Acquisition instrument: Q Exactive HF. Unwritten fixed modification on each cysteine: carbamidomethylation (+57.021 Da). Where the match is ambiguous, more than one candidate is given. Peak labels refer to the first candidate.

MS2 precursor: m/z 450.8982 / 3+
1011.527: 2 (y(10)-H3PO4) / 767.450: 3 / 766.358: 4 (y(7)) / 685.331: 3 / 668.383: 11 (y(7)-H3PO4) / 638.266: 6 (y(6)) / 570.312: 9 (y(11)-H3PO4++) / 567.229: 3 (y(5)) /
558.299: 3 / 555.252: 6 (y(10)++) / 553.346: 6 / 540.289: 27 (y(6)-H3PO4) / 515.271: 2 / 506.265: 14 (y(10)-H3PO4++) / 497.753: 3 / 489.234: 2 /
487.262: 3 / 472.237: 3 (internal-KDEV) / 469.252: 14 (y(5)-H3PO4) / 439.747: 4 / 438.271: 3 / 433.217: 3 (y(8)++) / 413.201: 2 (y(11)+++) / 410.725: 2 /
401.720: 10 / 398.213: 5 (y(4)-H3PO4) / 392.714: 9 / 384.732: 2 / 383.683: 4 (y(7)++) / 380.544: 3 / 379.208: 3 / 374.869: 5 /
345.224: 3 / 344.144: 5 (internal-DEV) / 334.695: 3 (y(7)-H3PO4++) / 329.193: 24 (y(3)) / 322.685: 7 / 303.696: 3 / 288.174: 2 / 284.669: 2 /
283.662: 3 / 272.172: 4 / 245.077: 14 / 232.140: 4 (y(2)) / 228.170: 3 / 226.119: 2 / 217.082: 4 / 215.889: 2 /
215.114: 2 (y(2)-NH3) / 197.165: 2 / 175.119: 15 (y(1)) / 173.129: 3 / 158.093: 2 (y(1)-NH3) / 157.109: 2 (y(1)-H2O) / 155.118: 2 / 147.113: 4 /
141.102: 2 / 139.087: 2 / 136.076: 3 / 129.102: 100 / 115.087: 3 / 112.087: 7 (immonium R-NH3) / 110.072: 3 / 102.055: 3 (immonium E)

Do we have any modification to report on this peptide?
Yes, this peptide carries phosphorylation on S9.

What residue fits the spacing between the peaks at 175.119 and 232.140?
The residue mass of glycine (G) is 57.021, which matches the gap of 57.021.

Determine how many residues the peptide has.
Peptide length = 12 residues.

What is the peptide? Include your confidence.
LKDEVKAAS(ph)PGR (very strong)